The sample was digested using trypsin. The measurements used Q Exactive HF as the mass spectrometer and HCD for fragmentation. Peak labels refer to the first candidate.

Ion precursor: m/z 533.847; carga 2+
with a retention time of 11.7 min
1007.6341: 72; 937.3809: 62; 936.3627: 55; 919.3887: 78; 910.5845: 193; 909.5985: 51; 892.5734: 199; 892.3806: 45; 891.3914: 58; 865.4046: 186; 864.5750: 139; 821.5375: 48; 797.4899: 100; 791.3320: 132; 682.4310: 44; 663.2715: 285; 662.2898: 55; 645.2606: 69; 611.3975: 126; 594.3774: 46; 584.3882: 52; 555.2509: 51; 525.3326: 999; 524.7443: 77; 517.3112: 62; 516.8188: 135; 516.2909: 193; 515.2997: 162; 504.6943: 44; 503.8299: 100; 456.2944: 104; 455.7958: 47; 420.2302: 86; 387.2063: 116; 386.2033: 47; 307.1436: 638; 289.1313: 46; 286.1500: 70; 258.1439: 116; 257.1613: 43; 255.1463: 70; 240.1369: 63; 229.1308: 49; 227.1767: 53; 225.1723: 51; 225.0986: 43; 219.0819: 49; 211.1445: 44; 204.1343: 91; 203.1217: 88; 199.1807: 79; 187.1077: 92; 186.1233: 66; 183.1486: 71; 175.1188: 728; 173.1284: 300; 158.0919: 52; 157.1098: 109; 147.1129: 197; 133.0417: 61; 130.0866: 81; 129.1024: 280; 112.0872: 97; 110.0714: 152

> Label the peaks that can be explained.
y1 +R = 175.1188 | y4 +PLA = 456.2944 | y5 +K = 584.3882 | y8 +LNV = 910.5845 | y8^2 = 455.7958 | b5 = 611.3975 | b7 +PL = 821.5375 | b8 +A = 892.5734 | y1-H2O = 157.1098 | y1-NH3 = 158.0919 | y2-NH3 = 229.1308 | b5-NH3 = 594.3774 | a8 = 864.5750 | precursor-NH3^2 = 525.3326 | R-NH3 immonium = 112.0872

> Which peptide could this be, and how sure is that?
* RLNVKPLAR 99%